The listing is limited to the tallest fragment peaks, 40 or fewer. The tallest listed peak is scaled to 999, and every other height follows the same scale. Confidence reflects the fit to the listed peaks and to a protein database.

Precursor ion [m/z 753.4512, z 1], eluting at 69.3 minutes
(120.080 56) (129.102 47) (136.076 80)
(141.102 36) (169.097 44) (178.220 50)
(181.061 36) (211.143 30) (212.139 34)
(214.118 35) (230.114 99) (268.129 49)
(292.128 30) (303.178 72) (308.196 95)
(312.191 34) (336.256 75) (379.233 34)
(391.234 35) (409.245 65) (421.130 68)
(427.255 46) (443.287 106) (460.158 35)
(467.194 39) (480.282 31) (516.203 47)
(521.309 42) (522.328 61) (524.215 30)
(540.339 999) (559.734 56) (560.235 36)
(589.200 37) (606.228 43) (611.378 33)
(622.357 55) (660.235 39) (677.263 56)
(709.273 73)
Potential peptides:
  AAALPPTL - more likely than not, 65%
  AAAPPLTL - less likely, 25%
More than one peptide fits the precursor and some of the fragments.
Precursor neutral mass: 752.444 Da
Peak assignments (top candidate): y5 at 540.339; internal LPP at 308.196; y4-H2O at 409.245; y5-H2O at 522.328; b7 at 622.357; y4 at 427.255; b6 at 521.309; b3 at 214.118; internal ALPP at 379.233; y3-H2O at 312.191; y6 at 611.378; internal LP at 211.143

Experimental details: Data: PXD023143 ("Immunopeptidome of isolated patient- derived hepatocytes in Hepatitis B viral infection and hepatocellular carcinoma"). Source organism: Homo sapiens. Conditions of this sample: extract: HLA-I bound peptides (immunoprecipitation). The analysis was done without digesting the sample with a protease. Instrument: Orbitrap Fusion Lumos, HCD.